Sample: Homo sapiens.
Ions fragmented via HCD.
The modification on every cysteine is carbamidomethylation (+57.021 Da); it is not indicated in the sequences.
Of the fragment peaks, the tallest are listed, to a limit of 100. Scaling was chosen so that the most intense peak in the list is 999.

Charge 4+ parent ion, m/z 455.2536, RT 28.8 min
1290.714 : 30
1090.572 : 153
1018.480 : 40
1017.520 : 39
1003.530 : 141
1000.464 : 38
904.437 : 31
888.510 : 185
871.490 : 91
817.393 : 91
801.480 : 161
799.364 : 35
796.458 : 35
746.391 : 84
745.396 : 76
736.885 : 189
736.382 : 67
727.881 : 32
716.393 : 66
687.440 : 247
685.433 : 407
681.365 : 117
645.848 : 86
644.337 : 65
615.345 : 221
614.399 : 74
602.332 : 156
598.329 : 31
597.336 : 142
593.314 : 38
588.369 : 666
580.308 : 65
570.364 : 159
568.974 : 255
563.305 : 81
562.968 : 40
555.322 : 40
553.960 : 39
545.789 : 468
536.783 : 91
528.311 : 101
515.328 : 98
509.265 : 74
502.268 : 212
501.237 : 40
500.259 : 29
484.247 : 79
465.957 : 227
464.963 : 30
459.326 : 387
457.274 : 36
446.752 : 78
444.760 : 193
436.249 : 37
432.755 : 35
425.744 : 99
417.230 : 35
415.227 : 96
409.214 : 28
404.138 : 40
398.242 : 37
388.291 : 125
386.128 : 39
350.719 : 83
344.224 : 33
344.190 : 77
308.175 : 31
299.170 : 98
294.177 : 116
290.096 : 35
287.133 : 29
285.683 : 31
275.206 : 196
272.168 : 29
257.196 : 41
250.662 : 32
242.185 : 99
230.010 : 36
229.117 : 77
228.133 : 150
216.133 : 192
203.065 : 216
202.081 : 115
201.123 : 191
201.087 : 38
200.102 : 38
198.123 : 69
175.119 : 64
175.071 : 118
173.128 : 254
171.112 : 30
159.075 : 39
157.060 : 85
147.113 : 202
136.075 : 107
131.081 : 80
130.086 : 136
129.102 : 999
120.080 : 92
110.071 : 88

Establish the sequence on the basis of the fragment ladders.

With a charge of 4+, the precursor at m/z 455.2536 amounts to 1816.985 Da as a neutral molecule.

y ladder from the C-terminus, baseline water + proton = 19.018:
y1 147.113: +128.095 = K
y2 275.206: +128.093 = K
y3 388.291: +113.085 = L/I
y4 459.326: +71.035 = A
y5 588.369: +129.043 = E
y6 687.440: +99.071 = V
y7 801.480: +114.040 = N
y8 888.510: +87.030 = S
y9 1003.530: +115.020 = D
y10 1090.572: +87.042 = S
What remains between the final y ion and the whole peptide (MH+)? 727.42 = a stretch that the mass alone does not identify

We read the b series from the N-terminus, starting from a proton (1.007):
b2 201.123: +200.116 = a gap that could be L/I + S, or T + V
b4 457.274: +256.151 = a gap that could be K + Q
b5 528.311: +71.037 = A
b6 615.345: +87.034 = S
b? 1017.520: +402.175 = a stretch that the mass alone does not identify

Across the two ladders, b 615.345 to the complement of y 1090.572: 113.08 = L/I

Result: (200.116 Da)(256.151 Da)ASLSDSNVEALKK, incomplete where a mass is shown. Mass does not tell L from I, so L stands for either.

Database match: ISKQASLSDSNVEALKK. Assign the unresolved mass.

IS accounts for the 200.116 gap (calc. 200.116).
KQ accounts for the 256.151 gap (calc. 256.154).
The whole peptide comes to 1816.989 Da, against 1816.985 measured.

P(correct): 99%
Fragment annotation: 129.102 = y1-H2O; 130.086 = y1-NH3; 131.081 = AS-CO internal; 147.113 = y1; 159.075 = AS internal; 173.128 = a2; 175.071 = SD-CO internal; 198.123 = SK-H2O internal; 200.102 = QA internal; 201.087 = EA internal; 201.123 = b2; 202.081 = SN internal; 203.065 = SD internal; 216.133 = SK internal; 229.117 = VE internal; 242.185 = LK internal; 257.196 = y2-H2O; 275.206 = y2; 285.683 = y5-H2O^2; 287.133 = QAS internal; 290.096 = SDS internal; 299.170 = b6-H2O^2; 308.175 = b6^2; 344.190 = SKQ internal; 344.224 = y6^2; 388.291 = y3; 404.138 = SDSN internal; 415.227 = SKQA internal; 436.249 = y8-NH3^2; 444.760 = y8^2; 457.274 = b4; 459.326 = y4; 500.259 = b10-H2O^2; 502.268 = y9^2; 509.265 = b10^2; 528.311 = b5; 536.783 = y10-H2O^2; 545.789 = y10^2; 568.974 = y16^3; 570.364 = y5-H2O; 588.369 = y5; 597.336 = b6-H2O; 602.332 = y11^2; 615.345 = b6; 645.848 = y12^2; 681.365 = y13^2; 687.440 = y6; 736.382 = y14-H2O^2; 736.885 = y14-NH3^2; 745.396 = y14^2; 801.480 = y7; 871.490 = y8-NH3; 888.510 = y8; 1003.530 = y9; 1017.520 = b10; 1090.572 = y10